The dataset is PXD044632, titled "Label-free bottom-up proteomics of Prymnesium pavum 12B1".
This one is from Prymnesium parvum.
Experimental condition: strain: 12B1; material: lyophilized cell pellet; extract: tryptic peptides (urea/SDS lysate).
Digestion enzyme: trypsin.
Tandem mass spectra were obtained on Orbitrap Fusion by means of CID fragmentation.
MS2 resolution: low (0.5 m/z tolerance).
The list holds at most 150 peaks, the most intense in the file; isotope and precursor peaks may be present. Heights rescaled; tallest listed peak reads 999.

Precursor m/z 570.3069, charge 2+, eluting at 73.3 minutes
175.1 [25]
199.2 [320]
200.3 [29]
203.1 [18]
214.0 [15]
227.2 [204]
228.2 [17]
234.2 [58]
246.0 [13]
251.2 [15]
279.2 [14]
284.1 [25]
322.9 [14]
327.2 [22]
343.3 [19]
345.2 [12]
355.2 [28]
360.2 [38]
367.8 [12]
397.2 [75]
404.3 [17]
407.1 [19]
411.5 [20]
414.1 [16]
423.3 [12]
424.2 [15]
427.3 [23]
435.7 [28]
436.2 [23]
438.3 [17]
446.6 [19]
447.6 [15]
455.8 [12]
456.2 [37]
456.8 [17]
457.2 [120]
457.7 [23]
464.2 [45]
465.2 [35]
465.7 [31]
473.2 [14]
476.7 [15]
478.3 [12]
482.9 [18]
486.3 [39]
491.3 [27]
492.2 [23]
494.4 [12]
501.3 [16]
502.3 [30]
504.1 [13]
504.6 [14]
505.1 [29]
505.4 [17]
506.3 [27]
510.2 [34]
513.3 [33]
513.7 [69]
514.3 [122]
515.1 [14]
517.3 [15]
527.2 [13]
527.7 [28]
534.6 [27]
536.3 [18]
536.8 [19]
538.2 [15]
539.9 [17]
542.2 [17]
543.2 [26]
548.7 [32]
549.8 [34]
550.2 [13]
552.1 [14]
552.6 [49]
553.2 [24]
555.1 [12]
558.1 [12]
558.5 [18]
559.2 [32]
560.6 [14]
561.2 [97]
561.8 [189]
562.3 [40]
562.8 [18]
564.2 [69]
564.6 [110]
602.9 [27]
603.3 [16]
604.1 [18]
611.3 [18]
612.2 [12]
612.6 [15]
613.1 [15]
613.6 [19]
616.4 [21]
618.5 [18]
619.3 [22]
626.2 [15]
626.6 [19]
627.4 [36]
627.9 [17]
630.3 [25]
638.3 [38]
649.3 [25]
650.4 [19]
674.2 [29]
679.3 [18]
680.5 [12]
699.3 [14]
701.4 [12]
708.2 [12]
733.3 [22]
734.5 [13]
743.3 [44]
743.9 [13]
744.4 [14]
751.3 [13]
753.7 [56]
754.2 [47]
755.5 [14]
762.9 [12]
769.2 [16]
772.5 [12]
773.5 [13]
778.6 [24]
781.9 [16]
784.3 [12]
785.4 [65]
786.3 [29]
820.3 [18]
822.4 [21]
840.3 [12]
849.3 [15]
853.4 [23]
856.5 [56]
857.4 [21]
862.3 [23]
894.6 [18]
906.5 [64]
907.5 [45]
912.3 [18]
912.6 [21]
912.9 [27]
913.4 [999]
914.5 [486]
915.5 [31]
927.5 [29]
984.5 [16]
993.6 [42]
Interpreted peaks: 234.2 y2 +SK; 397.2 y3 +Y; 785.4 y6 +M(+15.99)QL; 856.5 y7 +A; 913.4 y8 +G; 457.2 y8^2; 514.3 y9^2 +I; 227.2 b2 +II; 355.2 b4 +GA; 502.3 b5 +M(+15.99); 630.3 b6 +Q; 743.3 b7 +L; 906.5 b8 +Y; 993.6 b9 +S; 199.2 a2; 327.2 a4; 561.2 precursor-H2O^2; 786.3 y6 13C; 857.4 y7 13C; 907.5 b8 13C; 914.5 y8 13C
Best candidate: IIGAM(+15.99)QLYSK (confident, 99%)
Modifications: oxidation on M5
Theoretical neutral mass: 1138.6056 Da
Mass error: -5.6 ppm
Matched intensity: 49%
Bonds covered: 9 of 9
Protein match: Clathrin heavy chain linker core motif domain-containing protein (AB1Y20_005213, A0AB34J3M4)
Protein's organism: Prymnesium parvum
Observed mass: 1138.599 Da
Stretches of unproven order: none